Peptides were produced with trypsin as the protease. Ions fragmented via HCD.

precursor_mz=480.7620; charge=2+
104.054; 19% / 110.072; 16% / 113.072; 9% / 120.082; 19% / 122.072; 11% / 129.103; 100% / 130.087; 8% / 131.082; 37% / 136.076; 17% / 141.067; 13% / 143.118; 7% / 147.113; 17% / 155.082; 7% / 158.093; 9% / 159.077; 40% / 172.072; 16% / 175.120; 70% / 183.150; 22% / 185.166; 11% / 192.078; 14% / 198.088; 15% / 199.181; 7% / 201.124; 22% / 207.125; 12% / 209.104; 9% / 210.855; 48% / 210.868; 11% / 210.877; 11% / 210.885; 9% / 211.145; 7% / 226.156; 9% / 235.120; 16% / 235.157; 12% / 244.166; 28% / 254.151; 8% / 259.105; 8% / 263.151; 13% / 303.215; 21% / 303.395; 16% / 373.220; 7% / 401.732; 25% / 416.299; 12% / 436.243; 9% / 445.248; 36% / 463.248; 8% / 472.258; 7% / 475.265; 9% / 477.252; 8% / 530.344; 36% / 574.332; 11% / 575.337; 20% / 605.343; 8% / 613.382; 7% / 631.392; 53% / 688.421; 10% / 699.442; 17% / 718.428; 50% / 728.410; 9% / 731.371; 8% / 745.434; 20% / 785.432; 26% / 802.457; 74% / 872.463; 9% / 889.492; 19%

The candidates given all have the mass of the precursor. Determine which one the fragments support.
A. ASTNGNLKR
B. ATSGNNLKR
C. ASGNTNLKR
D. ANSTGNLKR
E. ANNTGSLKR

C, which is ASGNTNLKR. For the b and y ions, the match counts are 9 for A, 6 for B, 12 for C, 7 for D and 5 for E.

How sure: 90%
Annotated peaks: y1 = 175.12 | y2 = 303.22 | y3 = 416.30 | y4 = 530.34 | y5 = 631.39 | y6 = 745.43 | y6^2+ = 373.22 | y7 = 802.46 | y7^2+ = 401.73 | y8 = 889.49 | y8^2+ = 445.25 | b2 = 159.08 | y1-NH3 = 158.09 | y5-H2O = 613.38 | y6-NH3 = 728.41 | y7-NH3 = 785.43 | y8-NH3 = 872.46 | y8-H2O^2+ = 436.24 | b2-H2O = 141.07 | b3-H2O = 198.09 | a2 = 131.08 | precursor-NH3^2+ = 472.26 | internal GN = 172.07 | internal SGN = 259.11